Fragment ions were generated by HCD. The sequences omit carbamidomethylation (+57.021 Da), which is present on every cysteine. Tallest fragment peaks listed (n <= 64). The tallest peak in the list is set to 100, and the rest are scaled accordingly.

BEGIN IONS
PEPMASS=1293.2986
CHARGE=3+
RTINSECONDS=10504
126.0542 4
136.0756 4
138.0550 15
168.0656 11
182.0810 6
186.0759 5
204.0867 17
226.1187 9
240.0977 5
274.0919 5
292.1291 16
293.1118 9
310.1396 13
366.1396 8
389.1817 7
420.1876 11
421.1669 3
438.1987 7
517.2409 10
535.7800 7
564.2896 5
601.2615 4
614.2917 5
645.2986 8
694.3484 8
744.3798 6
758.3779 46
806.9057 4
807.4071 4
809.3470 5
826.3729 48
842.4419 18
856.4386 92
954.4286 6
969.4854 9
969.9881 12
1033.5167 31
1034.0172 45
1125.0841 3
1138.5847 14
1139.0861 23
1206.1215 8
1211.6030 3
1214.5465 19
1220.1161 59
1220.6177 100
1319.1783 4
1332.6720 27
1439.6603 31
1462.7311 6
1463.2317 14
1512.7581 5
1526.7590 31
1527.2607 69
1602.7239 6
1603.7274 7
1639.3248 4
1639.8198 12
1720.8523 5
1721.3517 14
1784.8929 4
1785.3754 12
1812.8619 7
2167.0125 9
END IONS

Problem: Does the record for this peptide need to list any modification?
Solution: Nope.

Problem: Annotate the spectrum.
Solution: {"y(1) +Y": 182.0810, "y(2) +Q": 310.1396, "y(3) +Q": 438.1987, "y(4) +Y": 601.2615, "y(6) +PQ": 826.3729, "y(7) +Q": 954.4286, "y(9) +PY": 1214.5465, "y(11) +PQ": 1439.6603, "y(12) +Y": 1602.7239, "y(14) +PL": 1812.8619, "y(17) +PEQ": 2167.0125, "b(9)^2": 535.7800, "b(10)^2 +G": 564.2896, "b(12)^2 +PY": 694.3484, "b(13)^2 +Q": 758.3779, "b(14)^2 +P": 806.9057, "b(15)^2 +V": 856.4386, "b(17)^2 +PE": 969.4854, "b(18)^2 +Q": 1033.5167, "b(20)^2 +PL": 1138.5847, "b(21)^2 +Y": 1220.1161, "b(23)^2 +PQ": 1332.6720, "b(25)^2 +PY": 1462.7311, "b(26)^2 +Q": 1526.7590, "b(28)^2 +PQ": 1639.3248, "b(29)^2 +Y": 1720.8523, "y(2)-18": 292.1291, "y(2)-17": 293.1118, "y(3)-18": 420.1876, "y(6)-17": 809.3470, "b(21)-17^2": 1211.6030, "int(QP)": 226.1187, "int(PYQ)": 389.1817, "int(QPYQ)": 517.2409, "int(PQPYQ)": 614.2917, "int(PQYQQ)": 645.2986, "imm. Y": 136.0756, "b(14)^2+i": 807.4071, "b(17)^2+i": 969.9881, "b(18)^2+i": 1034.0172, "b(20)^2+i": 1139.0861, "b(21)^2+i": 1220.6177, "b(25)^2+i": 1463.2317, "b(26)^2+i": 1527.2607, "y(12)+i": 1603.7274, "b(28)^2+i": 1639.8198, "b(29)^2+i": 1721.3517}

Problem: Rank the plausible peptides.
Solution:
#1 RIGRFGYGYGPYQPVPEQPLYPQPYQPQYQQY [0.99]

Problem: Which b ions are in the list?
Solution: b9, b10, b12, b13, b14, b15, b17, b18, b20, b21, b23, b25, b26, b28 and b29.

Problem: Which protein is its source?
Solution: Statherin (STATH, P02808), residues 29 to 60.

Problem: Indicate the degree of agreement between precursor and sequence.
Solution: The m/z calculates to 1293.2969, so the error is +1.3 ppm.